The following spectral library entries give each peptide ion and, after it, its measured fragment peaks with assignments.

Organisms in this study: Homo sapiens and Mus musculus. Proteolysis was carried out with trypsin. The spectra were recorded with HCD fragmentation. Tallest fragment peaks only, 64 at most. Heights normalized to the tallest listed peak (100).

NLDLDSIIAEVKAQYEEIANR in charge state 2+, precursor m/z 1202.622
[129.102,8.5]
[175.119,19.8] (y1+)
[200.140,33.7] (a2+)
[201.123,7.0] (int(SI))
[211.108,6.7] (b2-NH3+)
[228.134,73.5] (b2+)
[229.117,7.8] (int(LD))
[289.161,11.0] (y2+)
[298.140,7.2] (int(LDS-H2O))
[316.149,6.9] (int(LDS))
[343.161,57.4] (b3+)
[344.159,8.6]
[360.199,25.5] (y3+)
[411.226,10.5]
[413.166,8.7]
[431.177,9.1] (int(DLDS))
[456.247,19.4] (b4+)
[457.234,9.2]
[467.215,6.8]
[473.283,24.8] (y4+)
[508.239,8.1]
[525.260,8.6]
[526.250,12.8]
[544.263,8.7]
[554.250,9.0] (b5-NH3+)
[571.273,20.2] (b5+)
[602.327,20.2] (y5+)
[623.265,9.9]
[639.339,10.4]
[640.291,30.7] (b6-H2O+)
[641.285,16.6] (b6-NH3+)
[658.304,32.3] (b6+)
[731.367,13.7] (y6+)
[736.349,11.6]
[743.392,10.0] (a7+)
[753.378,32.3] (b7-H2O+)
[771.387,23.0] (b7+)
[817.440,8.6] (y14++)
[817.927,9.2]
[867.444,7.5] (b8-NH3+)
[884.474,11.3] (b8+)
[894.432,26.1] (y7+)
[917.488,11.9] (y16++)
[917.986,16.3] (y16++ isotope)
[955.499,6.8]
[975.502,7.0]
[1022.492,29.1] (y8+)
[1031.551,11.0] (y18++)
[1084.550,7.9] (b10+)
[1089.056,8.2] (y19++)
[1093.528,78.3] (y9+)
[1193.612,6.7] (precursor-H2O++)
[1194.117,23.5] (precursor-NH3++)
[1195.593,8.4]
[1221.623,75.0] (y10+)
[1320.697,49.9] (y11+)
[1382.760,6.8] (b13+)
[1449.735,54.6] (y12+)
[1520.774,100.0] (y13+)
[1633.857,82.4] (y14+)
[1746.951,13.9] (y15+)
[1833.985,15.0] (y16+)
[1834.952,12.1]
[1949.001,15.4] (y17+)
Reliability: very strong